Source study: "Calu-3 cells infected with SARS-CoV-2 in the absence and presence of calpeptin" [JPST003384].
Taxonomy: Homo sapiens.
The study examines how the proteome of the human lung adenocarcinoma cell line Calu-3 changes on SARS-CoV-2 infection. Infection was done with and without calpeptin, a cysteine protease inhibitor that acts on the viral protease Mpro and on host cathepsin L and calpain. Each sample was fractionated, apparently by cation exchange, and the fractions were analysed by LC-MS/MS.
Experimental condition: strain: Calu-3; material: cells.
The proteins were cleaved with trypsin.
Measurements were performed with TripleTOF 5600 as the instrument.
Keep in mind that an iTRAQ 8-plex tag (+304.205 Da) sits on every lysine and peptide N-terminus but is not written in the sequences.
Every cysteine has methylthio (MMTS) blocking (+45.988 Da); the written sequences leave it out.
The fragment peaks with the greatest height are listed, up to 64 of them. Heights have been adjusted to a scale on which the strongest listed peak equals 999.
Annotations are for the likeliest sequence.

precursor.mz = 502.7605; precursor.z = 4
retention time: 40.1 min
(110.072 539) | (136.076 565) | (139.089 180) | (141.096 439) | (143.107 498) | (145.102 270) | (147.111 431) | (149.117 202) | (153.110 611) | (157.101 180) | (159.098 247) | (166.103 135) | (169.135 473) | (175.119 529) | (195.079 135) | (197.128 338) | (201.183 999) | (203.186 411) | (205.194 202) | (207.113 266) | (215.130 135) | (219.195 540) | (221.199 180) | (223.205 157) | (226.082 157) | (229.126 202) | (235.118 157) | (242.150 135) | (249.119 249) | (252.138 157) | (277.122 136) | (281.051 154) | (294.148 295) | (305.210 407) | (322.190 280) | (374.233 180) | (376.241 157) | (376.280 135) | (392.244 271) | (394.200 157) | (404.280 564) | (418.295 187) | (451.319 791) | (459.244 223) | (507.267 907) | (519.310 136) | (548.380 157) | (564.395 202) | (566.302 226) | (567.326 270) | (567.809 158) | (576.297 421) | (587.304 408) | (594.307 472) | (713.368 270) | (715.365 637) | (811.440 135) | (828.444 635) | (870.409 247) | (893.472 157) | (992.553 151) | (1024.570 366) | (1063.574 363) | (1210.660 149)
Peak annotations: b2 507.267, y5 715.365, y6 828.444, immonium H 110.072, y1 175.119, b3 594.307, b3-H2O 576.297, y4 587.304, tag ion 305.210, y8 1024.570, y2 322.190, b1 392.244, b5 870.409, a3 566.302, y3 459.244
Peptide: SDSFENPVLQQHFR (0.99)
Modified residues: only the fixed ones | Chemical formula: C82[13C]7H134N25[15N]O27 | Calculated monoisotopic mass: 2007.0117 Da | Explained intensity: 33% | Protein match: X-ray repair cross-complementing protein 6 (XRCC6, P12956) | Residues: 475-488 | Protein's organism: Homo sapiens